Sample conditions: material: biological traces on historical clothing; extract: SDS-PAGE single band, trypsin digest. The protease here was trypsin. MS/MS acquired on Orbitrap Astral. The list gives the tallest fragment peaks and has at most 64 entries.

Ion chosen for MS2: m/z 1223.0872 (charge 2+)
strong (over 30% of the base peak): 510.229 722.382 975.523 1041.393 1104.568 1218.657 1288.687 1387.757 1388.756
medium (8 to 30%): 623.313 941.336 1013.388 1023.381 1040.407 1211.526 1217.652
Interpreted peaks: 510.23: y4, 623.31: y5 +I, 722.38: y6 +V, 975.52: y9 +PGV, 1104.57: y10 +E, 1217.65: y11 +L, 1288.69: y12 +A, 1387.76: y13 +V, 941.34: b8-H2O, 1040.41: b9-H2O, 1041.39: b9-NH3, 1218.66: y11+i, 1388.76: y13+i
Sequences that fit:
1. EQWDDGNNVVALEPGVVIGYDR, tentative
2. EQWDDGNNVVAIEPGVVIGYDR, tentative
Precursor neutral mass: 2444.160 Da